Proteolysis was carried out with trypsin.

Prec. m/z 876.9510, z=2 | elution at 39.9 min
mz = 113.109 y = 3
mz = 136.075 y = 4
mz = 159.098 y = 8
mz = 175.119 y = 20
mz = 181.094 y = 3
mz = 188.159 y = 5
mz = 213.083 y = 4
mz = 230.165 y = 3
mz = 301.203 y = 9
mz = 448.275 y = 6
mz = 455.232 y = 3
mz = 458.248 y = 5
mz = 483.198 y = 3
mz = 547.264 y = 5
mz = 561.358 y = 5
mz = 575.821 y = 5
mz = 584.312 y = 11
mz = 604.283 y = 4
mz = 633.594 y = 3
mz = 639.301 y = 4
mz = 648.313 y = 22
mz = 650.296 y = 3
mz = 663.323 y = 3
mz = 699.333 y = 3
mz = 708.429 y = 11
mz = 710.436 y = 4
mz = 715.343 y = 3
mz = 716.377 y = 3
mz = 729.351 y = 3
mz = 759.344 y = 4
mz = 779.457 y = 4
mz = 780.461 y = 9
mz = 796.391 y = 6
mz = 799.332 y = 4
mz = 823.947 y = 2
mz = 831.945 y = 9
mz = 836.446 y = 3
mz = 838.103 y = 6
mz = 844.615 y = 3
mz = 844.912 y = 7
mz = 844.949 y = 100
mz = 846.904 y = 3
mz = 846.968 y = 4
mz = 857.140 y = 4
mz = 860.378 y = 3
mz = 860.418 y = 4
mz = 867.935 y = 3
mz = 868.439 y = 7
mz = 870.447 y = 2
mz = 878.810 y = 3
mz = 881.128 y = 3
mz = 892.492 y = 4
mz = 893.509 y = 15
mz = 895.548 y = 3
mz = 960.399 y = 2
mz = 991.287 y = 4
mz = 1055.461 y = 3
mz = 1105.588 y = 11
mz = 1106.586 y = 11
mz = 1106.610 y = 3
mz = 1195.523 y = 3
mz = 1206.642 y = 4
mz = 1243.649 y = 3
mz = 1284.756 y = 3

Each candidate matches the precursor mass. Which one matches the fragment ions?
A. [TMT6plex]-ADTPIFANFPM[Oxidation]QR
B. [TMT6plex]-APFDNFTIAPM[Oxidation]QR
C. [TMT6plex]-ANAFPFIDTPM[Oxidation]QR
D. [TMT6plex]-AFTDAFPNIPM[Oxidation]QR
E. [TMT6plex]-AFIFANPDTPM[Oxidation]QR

Result: E, [TMT6plex]-AFIFANPDTPM[Oxidation]QR. Matched ions (b and y): 4 for A, 4 for B, 6 for C, 5 for D and 11 for E.

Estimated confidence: 0.99
Peaks accounted for: 175.12 (y1) | 301.20 (b1) | 448.28 (b2) | 547.26 (y4) | 561.36 (b3) | 584.31 (y5-CH4SO) | 648.31 (y5) | 708.43 (b4) | 779.46 (b5) | 796.39 (y7-CH4SO) | 844.95 (precursor-CH4SO 2+) | 867.94 (precursor-H2O 2+) | 868.44 (precursor-NH3 2+) | 893.51 (b6) | 1105.59 (b8) | 1106.59 (b8 M+1) | 1206.64 (b9)